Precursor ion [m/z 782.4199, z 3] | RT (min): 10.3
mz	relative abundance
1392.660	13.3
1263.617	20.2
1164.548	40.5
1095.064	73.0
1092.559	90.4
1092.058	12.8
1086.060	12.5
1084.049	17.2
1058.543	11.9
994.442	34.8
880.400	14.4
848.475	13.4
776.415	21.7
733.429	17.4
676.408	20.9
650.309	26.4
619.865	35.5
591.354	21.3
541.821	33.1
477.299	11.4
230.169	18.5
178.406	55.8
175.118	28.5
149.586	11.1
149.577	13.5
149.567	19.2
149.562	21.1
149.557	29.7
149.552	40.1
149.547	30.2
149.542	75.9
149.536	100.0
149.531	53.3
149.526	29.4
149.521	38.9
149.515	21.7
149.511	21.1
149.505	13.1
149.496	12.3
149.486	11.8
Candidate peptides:
1) (+304.21)-SK(+304.21)EEVGINTETSSAER, 99%
Chemical formula: C85[13C]14H167N23[15N]4O37 | Matched intensity: 31% | From protein: Bifunctional 3'-5' exonuclease/ATP-dependent helicase WRN (WRN, Q14191) | Location: 1388-1403 | Taxon: Homo sapiens
Matched peaks:
175.118: y(1)
477.299: b(3)++
541.821: b(4)++
591.354: b(5)++
619.865: b(6)++
650.309: y(6)
676.408: b(7)++
733.429: b(8)++
776.415: parent-H2O+++
848.475: b(10)++
880.400: y(8)
994.442: y(9)
1086.060: b(15)++
1164.548: y(11)
1263.617: y(12)
1392.660: y(13)

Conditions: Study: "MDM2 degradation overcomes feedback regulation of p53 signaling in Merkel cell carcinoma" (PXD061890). Organism(s): Homo sapiens. Protease used: trypsin. These are HCD spectra acquired on Orbitrap Fusion Lumos.